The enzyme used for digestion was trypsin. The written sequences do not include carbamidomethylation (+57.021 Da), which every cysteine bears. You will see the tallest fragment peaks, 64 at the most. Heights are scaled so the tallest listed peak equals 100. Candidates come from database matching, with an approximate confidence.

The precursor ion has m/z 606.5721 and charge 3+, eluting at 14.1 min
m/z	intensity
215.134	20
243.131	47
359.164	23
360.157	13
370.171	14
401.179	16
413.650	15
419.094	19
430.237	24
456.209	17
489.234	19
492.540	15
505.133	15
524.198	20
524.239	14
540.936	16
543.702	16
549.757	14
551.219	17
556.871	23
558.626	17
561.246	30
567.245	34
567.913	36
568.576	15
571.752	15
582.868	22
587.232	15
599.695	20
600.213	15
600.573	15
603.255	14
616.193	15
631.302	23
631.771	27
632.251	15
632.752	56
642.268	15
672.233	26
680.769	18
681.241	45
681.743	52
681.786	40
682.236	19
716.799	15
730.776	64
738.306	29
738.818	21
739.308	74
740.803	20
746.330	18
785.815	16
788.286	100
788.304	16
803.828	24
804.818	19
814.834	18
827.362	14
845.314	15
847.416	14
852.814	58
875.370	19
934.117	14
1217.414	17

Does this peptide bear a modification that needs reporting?
Yes (phosphorylation on S12).

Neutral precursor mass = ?
Take the m/z, subtract 1.00728, multiply what remains by 3, and you get 1816.694 Da.

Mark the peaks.
y10+	1217.414
y12++ +GS	681.241
y13++ +V	730.776
y14++ +D	788.286
y15++ +E	852.814
b2+ +IE	243.131
y4-NH3+	430.237
y6-H3PO4+	631.302
y7-H3PO4+	746.330
y7-H2O++	413.650
y8-H3PO4+	875.370
y10-H2O++	600.213
y12-H3PO4++	632.251
y12-H2O++	672.233
y13-H3PO4++	681.786
y14-H3PO4++	739.308
y15-H3PO4++	803.828
p-H2O+++	600.573
y12++ iso1	681.743

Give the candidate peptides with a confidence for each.
IEDVGSDEEDDS(ph)GKDK, confident, 99%

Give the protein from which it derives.
Heat shock protein HSP 90-beta (HSP90AB1, P08238), residues 250 to 265 (shared; other genes: 1).

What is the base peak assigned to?
Assignment for m/z 788.286: y14++, i.e. the last 14 residues (DVGSDEEDDSGKDK), charge 2+.